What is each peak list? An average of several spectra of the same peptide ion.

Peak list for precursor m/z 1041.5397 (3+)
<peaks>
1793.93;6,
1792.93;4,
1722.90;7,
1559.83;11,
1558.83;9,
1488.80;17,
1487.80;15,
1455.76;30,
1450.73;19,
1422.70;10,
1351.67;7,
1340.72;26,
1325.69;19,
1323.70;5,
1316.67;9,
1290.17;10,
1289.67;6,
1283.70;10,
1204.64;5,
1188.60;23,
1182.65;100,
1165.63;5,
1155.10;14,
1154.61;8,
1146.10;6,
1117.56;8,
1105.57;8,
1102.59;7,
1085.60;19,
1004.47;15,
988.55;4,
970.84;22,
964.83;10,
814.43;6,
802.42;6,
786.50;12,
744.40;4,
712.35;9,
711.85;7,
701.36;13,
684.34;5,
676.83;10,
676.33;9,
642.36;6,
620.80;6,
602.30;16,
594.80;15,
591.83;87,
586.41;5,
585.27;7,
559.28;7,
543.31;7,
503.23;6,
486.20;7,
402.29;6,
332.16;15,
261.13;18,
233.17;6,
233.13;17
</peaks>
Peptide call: VIPYAGN[Deamidated]VVTSDIAYAFGTPPSDAEAIKVR (99%)
Modified residues: deamidation on N7
Elemental formula: C142H220N34O45
Calculated mass: 3121.5972 Da
Explained intensity: 68%
Protein match: Cell division protein FtsA (ftsA, P0ABH0)
Species: Escherichia coli
Peak identities: int. PY-CO 233.13; int. PY 261.13; int. PYA 332.16; y3 402.29; y10^2+ 543.31; y5 586.41; y11^2+ 591.83; y12^2+ 642.36; y14^2+ 744.40; y7 786.50; y28^3+ 970.84; y9 988.55; y10 1085.60; b11 1102.59; y22-NH3^2+ 1146.10; y22^2+ 1154.61; y22^2+ 13C 1155.10; y11-NH3 1165.63; y11 1182.65; y12 1283.70; y25^2+ 1290.17; y26-H2O^2+ 1316.67; y13-NH3 1323.70; y26^2+ 1325.69; y13 1340.72; y28^2+ 1455.76; y14 1487.80; y14 13C 1488.80; y15 1558.83; y15 13C 1559.83; y17 1792.93; y17 13C 1793.93

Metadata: Taxon: Escherichia coli. Fragmentation technique: HCD.